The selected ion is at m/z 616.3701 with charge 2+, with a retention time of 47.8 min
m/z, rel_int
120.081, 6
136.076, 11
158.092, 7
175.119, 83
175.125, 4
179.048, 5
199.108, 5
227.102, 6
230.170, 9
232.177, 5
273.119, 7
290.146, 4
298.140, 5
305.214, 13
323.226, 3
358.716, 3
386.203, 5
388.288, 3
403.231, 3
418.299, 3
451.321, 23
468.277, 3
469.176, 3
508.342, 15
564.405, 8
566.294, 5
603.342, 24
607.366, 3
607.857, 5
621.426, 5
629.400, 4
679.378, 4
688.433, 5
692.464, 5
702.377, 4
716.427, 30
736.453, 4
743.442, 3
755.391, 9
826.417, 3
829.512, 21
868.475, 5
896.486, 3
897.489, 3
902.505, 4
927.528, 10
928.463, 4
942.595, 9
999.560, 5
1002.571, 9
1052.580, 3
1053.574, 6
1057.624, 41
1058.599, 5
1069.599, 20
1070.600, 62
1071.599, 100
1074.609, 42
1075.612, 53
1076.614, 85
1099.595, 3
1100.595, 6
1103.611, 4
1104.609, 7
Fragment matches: 175.119 y1 +R, 290.146 y2 +D, 403.231 y3 +L, 629.400 y5 +IL, 743.442 y6 +N, 603.342 b3 +[+304.2071]-PSN, 716.427 b4 +I, 829.512 b5 +L, 942.595 b6 +L, 1057.624 b7 +D, 158.092 y1-NH3, 273.119 y2-NH3, 386.203 y3-NH3, 688.433 a4, 607.366 precursor-H2O++, 607.857 precursor-NH3++, 305.214 whole tag
Top candidate: [+304.2071]-PSNILLDR (0.99)
Calculated mass: 1230.7257 Da
Precursor error: -0.0 ppm
Explained intensity: 31%
Bonds covered: 6 of 7
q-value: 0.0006
From protein: Dual specificity mitogen-activated protein kinase kinase 4 (Map2k4, P47809)
Residues: 230-237
Organism: Mus musculus
Measured neutral mass: 1230.726 Da

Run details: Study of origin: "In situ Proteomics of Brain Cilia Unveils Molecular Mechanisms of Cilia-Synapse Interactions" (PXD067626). Sample from Mus musculus. Recorded for this sample: extract: streptavidin-enriched biotinylated proteins; fraction: fraction 6. Enzyme used for proteolysis: trypsin. Tandem mass spectra were obtained by HCD.